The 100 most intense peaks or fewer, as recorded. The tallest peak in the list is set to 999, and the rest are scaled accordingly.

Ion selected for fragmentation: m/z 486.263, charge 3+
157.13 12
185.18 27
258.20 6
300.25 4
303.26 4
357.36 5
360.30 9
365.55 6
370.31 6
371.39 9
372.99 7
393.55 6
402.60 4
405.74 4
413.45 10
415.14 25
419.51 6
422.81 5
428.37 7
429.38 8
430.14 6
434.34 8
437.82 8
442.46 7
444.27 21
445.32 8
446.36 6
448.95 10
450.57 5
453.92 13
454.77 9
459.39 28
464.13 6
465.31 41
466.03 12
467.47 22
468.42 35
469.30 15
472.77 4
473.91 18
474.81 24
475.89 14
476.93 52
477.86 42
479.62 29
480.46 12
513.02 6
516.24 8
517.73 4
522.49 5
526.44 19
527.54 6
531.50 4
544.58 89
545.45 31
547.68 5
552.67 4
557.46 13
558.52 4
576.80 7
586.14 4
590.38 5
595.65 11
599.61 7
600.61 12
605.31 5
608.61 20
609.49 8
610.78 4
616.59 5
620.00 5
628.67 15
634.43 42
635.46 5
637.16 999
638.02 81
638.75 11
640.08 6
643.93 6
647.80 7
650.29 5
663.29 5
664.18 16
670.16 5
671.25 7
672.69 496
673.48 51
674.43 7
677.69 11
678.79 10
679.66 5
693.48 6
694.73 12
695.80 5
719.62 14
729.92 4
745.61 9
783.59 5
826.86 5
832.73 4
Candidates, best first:
1. IAGQGLNEEELKR, 0.99
Modifications: none
Chemical formula: C61H105N19O22
Calculated mass: 1455.7682 Da
Bonds covered: 4 of 12
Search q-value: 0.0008
Order not shown by the fragments: G3-Q4, G5-L6, N7-R13
Peak labels: 185.18 -> b2; 459.39 -> y7++; 544.58 -> y9++; 637.16 -> y11++; 672.69 -> y12++

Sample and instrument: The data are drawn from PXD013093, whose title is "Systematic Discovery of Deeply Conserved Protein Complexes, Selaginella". Species sampled: Selaginella moellendorffii. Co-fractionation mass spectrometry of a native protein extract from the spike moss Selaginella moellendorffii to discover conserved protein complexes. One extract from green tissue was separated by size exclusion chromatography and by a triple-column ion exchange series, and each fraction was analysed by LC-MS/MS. Recorded for this sample: run type: fraction series; material: green tissue; extract: native protein extract, size exclusion chromatography; fraction: SEC fraction 30. Digested with trypsin. The mass spectrometer was Orbitrap Fusion Lumos. Fragment m/z values are accurate only to about 0.5.